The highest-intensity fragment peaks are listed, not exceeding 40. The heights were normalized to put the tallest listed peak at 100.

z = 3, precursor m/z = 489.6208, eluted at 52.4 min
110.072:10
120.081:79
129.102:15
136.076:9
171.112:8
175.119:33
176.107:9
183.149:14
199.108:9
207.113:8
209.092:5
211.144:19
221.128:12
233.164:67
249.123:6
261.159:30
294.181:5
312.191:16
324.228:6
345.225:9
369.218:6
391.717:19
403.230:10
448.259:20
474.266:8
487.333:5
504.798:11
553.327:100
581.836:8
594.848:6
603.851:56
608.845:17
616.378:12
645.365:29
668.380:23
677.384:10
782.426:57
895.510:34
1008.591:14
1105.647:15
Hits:
#1 IFTPLLHK(gg)IDR	high
Formula: C68H111N19O17
Intensity explained: 87%
Bonds covered: 9 of 10
Species: Mus musculus
Ion assignments: 553.327 y8^2; 120.081 F immonium; 233.164 a2; 782.426 y5; 603.851 y9^2; 895.510 y6; 175.119 y1; 261.159 b2; 645.365 y4; 668.380 y10-18^2; 448.259 y6^2; 211.144 internal PL; 391.717 y5^2; 312.191 internal TPL; 1105.647 y8; 183.149 internal PL-28; 1008.591 y7; 221.128 internal FT-28; 504.798 y7^2; 110.072 H immonium; 677.384 y10^2; 403.230 y3; 199.108 internal TP; 171.112 internal TP-28; 594.848 y9-18^2; 249.123 internal FT; 369.218 y8^3; 324.228 internal PLL; 294.181 internal TPL-18

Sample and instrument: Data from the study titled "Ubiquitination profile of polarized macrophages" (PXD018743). organism=Mus musculus. Conditions of this sample: material: macrophages; treatment: vehicle (PBS); extract: K-ε-GG ubiquitin remnant peptide enrichment. The enzyme used for digestion was trypsin. MS2 spectra: HCD, acquired on Q Exactive.